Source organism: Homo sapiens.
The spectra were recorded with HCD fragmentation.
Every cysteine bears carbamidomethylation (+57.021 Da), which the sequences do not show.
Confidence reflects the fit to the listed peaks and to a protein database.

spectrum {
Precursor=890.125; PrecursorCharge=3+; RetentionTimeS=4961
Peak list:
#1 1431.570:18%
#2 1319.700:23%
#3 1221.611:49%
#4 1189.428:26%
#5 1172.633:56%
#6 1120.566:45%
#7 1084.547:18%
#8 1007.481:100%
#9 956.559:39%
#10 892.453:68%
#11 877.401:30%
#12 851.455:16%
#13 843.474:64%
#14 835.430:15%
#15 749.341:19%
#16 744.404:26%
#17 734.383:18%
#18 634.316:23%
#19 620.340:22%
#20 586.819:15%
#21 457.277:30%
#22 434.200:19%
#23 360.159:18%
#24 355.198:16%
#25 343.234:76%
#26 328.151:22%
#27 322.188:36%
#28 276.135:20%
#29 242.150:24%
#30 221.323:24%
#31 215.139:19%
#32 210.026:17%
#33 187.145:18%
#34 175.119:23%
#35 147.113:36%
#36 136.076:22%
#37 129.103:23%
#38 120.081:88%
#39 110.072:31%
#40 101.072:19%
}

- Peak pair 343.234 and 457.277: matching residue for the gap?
  The gap comes to 114.043. The residue that fits is asparagine (N), residue mass 114.043.

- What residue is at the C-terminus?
  Lysine, symbol K.

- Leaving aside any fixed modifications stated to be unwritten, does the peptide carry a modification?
  No, none.

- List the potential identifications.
  LAHPPEVVLTDFQTLDGSQYNPVK
Confidence in the match: very strong, 99%
Runners-up: none found

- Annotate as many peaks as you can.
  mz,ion
147.113,y(1)
343.234,y(3)
457.277,y(4)
620.340,y(5)
835.430,y(7)
892.453,y(8)
1007.481,y(9)
1120.566,y(10)
1221.611,y(11)
322.188,b(3)
744.404,b(7)
843.474,b(8)
956.559,b(9)
1172.633,b(11)
586.819,b(11)++
1319.700,b(12)
129.103,y(1)-H2O
187.145,internal-LT-CO
215.139,internal-LT
276.135,internal-FQ
101.072,imm. Q
110.072,imm. H
120.081,imm. F
136.076,imm. Y